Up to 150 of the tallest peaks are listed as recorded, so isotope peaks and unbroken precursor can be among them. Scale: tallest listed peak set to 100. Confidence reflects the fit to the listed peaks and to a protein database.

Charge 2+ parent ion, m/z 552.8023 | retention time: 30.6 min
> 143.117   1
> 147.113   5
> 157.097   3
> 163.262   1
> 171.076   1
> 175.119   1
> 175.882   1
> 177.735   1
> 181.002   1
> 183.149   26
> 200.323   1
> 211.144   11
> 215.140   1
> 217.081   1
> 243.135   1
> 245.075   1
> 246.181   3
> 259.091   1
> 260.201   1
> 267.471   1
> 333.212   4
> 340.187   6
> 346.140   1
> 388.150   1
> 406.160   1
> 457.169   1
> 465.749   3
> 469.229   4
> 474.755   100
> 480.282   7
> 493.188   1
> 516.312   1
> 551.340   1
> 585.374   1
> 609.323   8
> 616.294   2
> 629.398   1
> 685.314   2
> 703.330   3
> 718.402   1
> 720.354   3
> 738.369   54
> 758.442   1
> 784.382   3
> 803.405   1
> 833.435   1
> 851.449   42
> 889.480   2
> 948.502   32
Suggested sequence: GVPLEEFSVK
Confidence: confident, 99%
Competing matches: none in contention
PTMs: none
Precursor error: +3.4 ppm
Cleavages seen: 8 of 9
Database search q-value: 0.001
Observed mass: 1103.590 Da
Residues the ladder does not order: G1-V2
Fragment annotation:
mz,ion
147.113,y1
157.097,b2
183.149,internal PL-CO
211.144,internal PL
215.140,internal LE-CO
243.135,internal LE
246.181,y2
259.091,internal EE
333.212,y3
340.187,internal PLE
388.150,internal EEF-H2O
406.160,internal EEF
465.749,y8-H2O²⁺
469.229,internal PLEE
474.755,y8²⁺
480.282,y4
493.188,internal EEFS
609.323,y5
616.294,internal PLEEF
703.330,internal PLEEFS
720.354,y6-H2O
738.369,y6
833.435,y7-H2O
851.449,y7
948.502,y8

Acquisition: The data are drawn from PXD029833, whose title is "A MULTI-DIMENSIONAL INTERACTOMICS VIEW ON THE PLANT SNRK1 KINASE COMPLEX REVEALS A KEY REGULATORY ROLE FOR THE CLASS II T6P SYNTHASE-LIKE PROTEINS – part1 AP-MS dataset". Source organism: Arabidopsis thaliana. Enzyme used for proteolysis: trypsin.